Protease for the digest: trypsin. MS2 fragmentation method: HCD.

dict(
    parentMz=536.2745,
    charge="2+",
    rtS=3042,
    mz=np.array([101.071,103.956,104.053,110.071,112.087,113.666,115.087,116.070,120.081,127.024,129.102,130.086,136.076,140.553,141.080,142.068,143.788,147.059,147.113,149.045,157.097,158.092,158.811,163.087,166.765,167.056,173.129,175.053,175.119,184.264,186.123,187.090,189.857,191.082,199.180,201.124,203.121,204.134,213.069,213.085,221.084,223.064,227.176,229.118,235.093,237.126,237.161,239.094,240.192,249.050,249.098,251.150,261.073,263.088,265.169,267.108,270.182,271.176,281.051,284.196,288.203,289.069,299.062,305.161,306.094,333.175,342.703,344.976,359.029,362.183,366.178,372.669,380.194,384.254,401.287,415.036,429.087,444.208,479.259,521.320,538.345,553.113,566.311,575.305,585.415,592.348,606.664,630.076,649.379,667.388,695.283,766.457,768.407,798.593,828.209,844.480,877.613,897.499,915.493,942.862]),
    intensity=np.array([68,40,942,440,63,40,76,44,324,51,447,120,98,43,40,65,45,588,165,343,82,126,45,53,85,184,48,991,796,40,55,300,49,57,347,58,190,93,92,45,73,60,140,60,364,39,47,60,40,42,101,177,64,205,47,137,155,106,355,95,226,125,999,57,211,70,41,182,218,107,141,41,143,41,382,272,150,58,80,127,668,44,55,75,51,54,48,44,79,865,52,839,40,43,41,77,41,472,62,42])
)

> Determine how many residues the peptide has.
Residue count: 8.

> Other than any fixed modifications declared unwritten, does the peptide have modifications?
Yes, list carbamylation on the N-terminus.

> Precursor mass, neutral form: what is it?
1070.534 Da, the result of (m/z minus 1.00728) times 2.

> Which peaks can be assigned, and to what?
175.12: y1
288.20: y2
401.29: y3
538.35: y4
667.39: y5
766.46: y6
897.50: y7
175.05: b1
306.09: b2
158.09: y1-NH3
271.18: y2-NH3
521.32: y4-NH3
649.38: y5-H2O
147.06: a1
199.18: internal LL-CO
201.12: internal VE-CO
227.18: internal LL
229.12: internal VE
249.10: internal EH-H2O
251.15: internal HL
267.11: internal EH
362.18: internal EHL-H2O
366.18: internal VEH
380.19: internal EHL
479.26: internal VEHL
104.05: Imm-M
110.07: Imm-H
112.09: Imm-R-NH3

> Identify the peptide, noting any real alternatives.
[+43.0058]-MMVEHLLR
Probability: 0.99